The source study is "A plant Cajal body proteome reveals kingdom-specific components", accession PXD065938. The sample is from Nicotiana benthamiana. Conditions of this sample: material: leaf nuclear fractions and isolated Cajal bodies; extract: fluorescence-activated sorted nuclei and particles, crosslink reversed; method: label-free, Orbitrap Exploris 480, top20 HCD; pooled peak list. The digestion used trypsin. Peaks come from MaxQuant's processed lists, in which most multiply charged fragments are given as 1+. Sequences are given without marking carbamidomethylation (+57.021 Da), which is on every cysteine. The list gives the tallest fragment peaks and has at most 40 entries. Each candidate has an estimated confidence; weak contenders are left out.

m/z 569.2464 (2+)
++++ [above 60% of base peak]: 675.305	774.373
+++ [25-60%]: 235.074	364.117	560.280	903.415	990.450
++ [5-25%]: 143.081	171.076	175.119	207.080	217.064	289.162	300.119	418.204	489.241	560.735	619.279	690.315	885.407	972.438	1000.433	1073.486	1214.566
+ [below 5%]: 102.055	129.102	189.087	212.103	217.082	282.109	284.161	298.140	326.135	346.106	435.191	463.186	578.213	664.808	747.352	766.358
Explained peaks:
- imm. E, 102.055
- int. AA, 143.081
- b2-CH4SO, 171.076
- y1, 175.119
- int. SE-CO, 189.087
- a2, 207.080
- b2-H2O, 217.064
- int. SE, 217.082
- b2, 235.074
- y2, 289.162
- b3-CH4SO, 300.119
- b3-H2O, 346.106
- b3, 364.117
- y3, 418.204
- a4, 435.191
- b4, 463.186
- y4, 489.241
- y5, 560.280
- prec-NH3^2+, 560.735
- b5, 578.213
- y6, 675.305
- y7, 774.373
- y8-H2O, 885.407
- y8, 903.415
- y9-H2O, 972.438
- y9, 990.450
Best match: M(ox)SEVDAAENR (confidence 99%)
Chemical formula: C43H72N14O20S | Mass error: +1.3 ppm | Matched intensity: 85% | Backbone bonds with an ion: 9 of 9 | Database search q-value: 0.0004 | Precursor neutral mass: 1136.478 Da | Order taken from the database: none